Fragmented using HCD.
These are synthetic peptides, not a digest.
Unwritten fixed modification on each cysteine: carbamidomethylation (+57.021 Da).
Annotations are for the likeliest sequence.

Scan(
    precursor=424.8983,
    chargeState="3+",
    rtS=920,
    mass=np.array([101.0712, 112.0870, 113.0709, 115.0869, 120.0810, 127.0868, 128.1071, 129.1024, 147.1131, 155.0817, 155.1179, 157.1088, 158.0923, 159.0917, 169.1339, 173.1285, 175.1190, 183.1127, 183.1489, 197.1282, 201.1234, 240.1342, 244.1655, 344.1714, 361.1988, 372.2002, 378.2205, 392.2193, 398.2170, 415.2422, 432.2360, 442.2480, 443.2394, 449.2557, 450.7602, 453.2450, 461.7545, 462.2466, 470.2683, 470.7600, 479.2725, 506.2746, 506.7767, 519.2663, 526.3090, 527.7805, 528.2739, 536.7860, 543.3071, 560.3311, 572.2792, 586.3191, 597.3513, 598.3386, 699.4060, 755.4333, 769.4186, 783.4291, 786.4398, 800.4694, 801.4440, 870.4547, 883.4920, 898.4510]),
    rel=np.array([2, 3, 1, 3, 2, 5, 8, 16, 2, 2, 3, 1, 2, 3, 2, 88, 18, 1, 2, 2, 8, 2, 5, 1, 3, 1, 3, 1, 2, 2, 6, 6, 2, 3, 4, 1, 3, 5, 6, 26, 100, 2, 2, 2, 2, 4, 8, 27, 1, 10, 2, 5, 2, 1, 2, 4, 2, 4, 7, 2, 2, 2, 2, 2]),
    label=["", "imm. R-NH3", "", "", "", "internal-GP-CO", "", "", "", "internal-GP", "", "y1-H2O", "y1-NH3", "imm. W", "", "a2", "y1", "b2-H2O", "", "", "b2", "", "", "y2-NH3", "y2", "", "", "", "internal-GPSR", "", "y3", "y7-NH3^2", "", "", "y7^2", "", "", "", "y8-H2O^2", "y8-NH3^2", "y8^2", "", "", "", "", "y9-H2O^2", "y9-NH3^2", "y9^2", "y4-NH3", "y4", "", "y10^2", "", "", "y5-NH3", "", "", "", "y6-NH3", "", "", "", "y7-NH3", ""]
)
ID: TVDGPSRKAWR
Match probability: 99%
Modified residues: none | Error: -0.3 ppm | Explained intensity: 77% | Backbone bonds with an ion: 8 of 10 | Measured neutral mass: 1271.673 Da | Residues whose order the peaks leave open: P5-R7